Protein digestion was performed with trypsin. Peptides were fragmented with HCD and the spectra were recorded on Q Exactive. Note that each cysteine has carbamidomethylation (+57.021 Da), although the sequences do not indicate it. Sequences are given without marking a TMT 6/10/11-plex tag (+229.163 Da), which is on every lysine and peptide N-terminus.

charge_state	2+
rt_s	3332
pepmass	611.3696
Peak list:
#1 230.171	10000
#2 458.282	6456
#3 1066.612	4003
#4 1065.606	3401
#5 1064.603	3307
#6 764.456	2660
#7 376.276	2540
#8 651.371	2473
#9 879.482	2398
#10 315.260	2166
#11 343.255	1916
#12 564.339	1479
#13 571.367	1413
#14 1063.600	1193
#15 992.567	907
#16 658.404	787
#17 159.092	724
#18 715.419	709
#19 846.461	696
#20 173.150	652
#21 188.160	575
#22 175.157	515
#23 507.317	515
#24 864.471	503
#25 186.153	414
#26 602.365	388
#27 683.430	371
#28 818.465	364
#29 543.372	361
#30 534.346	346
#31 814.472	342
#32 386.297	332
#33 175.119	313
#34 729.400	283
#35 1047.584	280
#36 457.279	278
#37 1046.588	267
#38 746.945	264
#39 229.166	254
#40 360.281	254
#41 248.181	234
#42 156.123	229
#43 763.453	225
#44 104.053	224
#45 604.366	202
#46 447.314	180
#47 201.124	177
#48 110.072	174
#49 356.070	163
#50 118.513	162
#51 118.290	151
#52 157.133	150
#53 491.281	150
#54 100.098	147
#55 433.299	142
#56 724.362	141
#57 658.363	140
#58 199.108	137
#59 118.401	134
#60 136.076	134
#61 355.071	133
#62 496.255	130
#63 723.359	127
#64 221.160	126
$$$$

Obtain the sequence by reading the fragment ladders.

The neutral mass calculated from the precursor m/z 611.3696 and charge 2+ is 1220.725 Da.

y fragments, read from the C-terminus, starting with one water and one proton (19.018):
y1 376.276: +357.258 = K(+229.16)
y2 507.317: +131.041 = M
y3 564.339: +57.022 = G
y4 651.371: +87.032 = S
y5 764.456: +113.085 = L/I
y6 879.482: +115.026 = D
Last y ion to whole peptide (MH+): 342.25 = L/I with the terminal +229.16

b ions in order from the N-terminus, measured from a proton (1.007):
b1 343.255: +342.248 = L/I with the terminal +229.16
b2 458.282: +115.027 = D
b3 571.367: +113.085 = L/I
b4 658.404: +87.037 = S
b5 715.419: +57.015 = G
b6 846.461: +131.042 = M
Delta mass, final b ion to full peptide (MH+ minus water): 357.26 = K(+229.16)

Match = IDISGMK, mass (calc.) = 1220.720 Da. Caveat: nothing in these steps tells L from I.

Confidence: 0.99
Explained peaks: 104.053 immonium M, 201.124 internal IS, 230.171 intact tag, 315.260 a1, 343.255 b1, 376.276 y1, 458.282 b2, 507.317 y2, 543.372 a3, 564.339 y3, 571.367 b3, 602.365 precursor-H2O++, 651.371 y4, 658.404 b4, 715.419 b5, 764.456 y5, 818.465 a6, 846.461 b6, 879.482 y6